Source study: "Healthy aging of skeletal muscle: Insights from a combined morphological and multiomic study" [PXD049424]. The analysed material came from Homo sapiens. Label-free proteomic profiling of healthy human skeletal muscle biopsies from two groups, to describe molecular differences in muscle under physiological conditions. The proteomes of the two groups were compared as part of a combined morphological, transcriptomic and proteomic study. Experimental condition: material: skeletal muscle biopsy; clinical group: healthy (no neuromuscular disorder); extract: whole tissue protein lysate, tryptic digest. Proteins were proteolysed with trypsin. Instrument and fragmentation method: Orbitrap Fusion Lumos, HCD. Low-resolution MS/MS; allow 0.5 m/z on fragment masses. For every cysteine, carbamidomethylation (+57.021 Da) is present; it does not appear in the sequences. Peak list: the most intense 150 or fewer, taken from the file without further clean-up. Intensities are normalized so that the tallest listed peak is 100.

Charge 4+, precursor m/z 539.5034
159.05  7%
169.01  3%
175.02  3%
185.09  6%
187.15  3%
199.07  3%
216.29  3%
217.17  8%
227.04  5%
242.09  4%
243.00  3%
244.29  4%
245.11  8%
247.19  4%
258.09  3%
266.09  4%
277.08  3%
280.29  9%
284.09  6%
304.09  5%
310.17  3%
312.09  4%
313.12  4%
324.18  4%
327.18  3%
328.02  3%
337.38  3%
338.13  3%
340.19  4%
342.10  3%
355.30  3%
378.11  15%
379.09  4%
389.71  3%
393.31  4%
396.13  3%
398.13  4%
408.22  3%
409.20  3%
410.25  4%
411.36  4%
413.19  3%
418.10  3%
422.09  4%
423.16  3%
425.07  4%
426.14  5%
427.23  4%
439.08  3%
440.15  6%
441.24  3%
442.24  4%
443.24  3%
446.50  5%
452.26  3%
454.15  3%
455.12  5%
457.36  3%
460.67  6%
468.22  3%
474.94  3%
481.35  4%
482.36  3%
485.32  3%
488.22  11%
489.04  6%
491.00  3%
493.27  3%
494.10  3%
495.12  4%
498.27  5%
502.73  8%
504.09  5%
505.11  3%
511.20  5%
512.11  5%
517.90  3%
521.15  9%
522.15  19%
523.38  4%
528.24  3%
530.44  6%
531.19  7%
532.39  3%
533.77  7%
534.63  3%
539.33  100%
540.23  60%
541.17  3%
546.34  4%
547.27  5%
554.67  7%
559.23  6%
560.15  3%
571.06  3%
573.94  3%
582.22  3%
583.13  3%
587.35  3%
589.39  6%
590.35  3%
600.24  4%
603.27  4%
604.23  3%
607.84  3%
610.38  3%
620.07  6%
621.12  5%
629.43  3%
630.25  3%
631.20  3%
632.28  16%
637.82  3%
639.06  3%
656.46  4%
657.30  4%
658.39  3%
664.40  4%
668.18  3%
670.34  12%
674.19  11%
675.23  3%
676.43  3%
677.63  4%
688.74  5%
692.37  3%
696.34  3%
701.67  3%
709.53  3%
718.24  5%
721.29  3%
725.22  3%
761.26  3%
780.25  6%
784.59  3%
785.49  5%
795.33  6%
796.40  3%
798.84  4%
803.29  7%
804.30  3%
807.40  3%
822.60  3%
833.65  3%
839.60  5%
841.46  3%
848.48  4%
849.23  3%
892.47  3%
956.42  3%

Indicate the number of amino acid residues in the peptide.
18 residues.

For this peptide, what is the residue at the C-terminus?
K = lysine.

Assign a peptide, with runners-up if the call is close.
{"FPSQEEFKDMIEDAGFHK": "strong, 90%"}

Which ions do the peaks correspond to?
284.09,y2
488.22,y4
559.23,y5
280.29,y5^2
674.19,y6
803.29,y7
848.48,y14^2
245.11,b2
718.24,b6
554.67,b9^2
620.07,b10^2
798.84,b13^2
413.19,y3-18
227.04,b2-18
217.17,a2
304.09,a3
670.34,b17^3 or y17^3
560.15,y5 isotope
675.23,y6 isotope
804.30,y7 isotope

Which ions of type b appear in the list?
b2, b6, b9, b10 and b13.

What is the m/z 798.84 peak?
Peak m/z 798.84 -> b13^2: the first 13 residues (FPSQEEFKDMIED), charge 2+.

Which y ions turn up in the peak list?
y2, y4, y5, y6, y7 and y14.

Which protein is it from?
2-methoxy-6-polyprenyl-1,4-benzoquinol methylase, mitochondrial (COQ5, Q5HYK3), residues 291 to 308.